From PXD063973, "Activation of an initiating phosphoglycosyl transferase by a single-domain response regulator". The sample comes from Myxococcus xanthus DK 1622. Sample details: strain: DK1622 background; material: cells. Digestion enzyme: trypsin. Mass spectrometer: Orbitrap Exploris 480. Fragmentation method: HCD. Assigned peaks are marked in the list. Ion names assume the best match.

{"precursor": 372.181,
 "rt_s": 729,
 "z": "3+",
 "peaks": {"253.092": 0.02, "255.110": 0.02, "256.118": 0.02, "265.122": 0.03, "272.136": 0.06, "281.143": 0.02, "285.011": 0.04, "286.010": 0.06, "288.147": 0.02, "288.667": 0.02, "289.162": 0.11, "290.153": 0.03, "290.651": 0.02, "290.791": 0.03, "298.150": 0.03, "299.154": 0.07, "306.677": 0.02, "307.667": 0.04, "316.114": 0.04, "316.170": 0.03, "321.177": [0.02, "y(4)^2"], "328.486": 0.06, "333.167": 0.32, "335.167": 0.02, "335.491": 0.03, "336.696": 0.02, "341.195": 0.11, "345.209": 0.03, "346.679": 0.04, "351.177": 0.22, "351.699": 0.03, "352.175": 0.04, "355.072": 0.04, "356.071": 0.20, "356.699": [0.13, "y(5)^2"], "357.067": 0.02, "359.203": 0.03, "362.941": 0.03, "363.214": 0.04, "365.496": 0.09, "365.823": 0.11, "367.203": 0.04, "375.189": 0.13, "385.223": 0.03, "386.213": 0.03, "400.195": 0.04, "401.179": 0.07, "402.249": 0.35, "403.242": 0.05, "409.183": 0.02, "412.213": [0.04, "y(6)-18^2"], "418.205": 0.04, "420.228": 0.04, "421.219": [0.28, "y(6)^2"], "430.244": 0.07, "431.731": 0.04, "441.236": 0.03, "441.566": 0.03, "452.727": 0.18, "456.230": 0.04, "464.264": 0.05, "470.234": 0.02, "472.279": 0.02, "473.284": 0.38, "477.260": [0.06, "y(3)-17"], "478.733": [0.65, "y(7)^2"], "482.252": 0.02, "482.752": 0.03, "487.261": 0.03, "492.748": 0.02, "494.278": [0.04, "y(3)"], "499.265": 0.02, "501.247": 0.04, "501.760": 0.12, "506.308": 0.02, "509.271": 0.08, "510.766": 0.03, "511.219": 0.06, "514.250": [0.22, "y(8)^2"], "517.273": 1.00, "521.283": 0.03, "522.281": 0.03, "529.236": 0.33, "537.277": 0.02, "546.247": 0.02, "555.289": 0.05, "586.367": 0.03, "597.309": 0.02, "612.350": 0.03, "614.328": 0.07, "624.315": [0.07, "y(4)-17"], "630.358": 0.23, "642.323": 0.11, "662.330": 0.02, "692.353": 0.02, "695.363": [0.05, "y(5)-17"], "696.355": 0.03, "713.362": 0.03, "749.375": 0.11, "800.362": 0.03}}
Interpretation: SADEAFYRR, probability 0.99
Calculated mass: 1113.5203 Da
Share of listed intensity explained: 19%
Backbone bonds with an ion: 6 of 8
Protein: Adventurous gliding motility protein AgmO (agmO, Q1D9B6)
Residues: 158-166
Precursor neutral mass: 1113.521 Da
Order not fixed by the main ion series: Y7-R9